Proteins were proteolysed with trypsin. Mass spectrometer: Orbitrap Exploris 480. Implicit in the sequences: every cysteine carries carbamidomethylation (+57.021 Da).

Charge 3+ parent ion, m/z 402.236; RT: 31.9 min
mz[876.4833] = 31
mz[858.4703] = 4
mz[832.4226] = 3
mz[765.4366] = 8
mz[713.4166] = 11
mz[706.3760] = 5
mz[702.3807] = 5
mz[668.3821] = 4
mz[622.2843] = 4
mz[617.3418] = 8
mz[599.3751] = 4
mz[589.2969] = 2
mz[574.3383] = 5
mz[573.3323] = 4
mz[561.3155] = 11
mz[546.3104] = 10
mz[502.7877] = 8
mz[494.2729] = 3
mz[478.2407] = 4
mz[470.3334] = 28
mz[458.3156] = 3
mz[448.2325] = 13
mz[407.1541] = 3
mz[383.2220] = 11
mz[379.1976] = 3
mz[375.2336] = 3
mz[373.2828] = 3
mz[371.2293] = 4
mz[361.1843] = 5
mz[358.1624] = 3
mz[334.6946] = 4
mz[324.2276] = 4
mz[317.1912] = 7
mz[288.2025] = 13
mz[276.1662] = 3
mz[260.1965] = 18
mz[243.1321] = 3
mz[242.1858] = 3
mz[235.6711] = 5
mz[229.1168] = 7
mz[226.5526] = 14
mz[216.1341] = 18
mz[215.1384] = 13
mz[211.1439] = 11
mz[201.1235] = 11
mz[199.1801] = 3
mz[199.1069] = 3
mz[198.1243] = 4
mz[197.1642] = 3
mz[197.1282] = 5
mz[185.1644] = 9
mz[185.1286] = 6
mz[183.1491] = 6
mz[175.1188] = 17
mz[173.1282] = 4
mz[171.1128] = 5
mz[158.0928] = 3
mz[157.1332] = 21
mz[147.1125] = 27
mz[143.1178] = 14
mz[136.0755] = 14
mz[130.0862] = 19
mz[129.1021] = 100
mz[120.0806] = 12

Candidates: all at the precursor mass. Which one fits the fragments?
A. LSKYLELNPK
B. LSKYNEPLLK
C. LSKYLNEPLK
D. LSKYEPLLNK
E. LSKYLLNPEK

Answer: B (LSKYNEPLLK). How many b and y ions does each candidate match? 6 for A, 12 for B, 7 for C, 6 for D and 6 for E.

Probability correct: 0.99
What each peak is:
y1-H2O	129.1021
y7	876.4833
y4	470.3334
y1	147.1125
y1-NH3	130.0862
y2	260.1965
imm(Y)	136.0755
b2	201.1235
y6	713.4166
y9(2+)	546.3104
y8(2+)	502.7877
y4(2+)	235.6711
int(SKY-H2O)	361.1843
int(PLL)	324.2276
a2	173.1282
y5	599.3751
y7-H2O	858.4703
y2-H2O	242.1858
int(SKY)	379.1976
b7	832.4226
int(YNE)	407.1541
y3	373.2828
y8-NH3(2+)	494.2729
b5-NH3	589.2969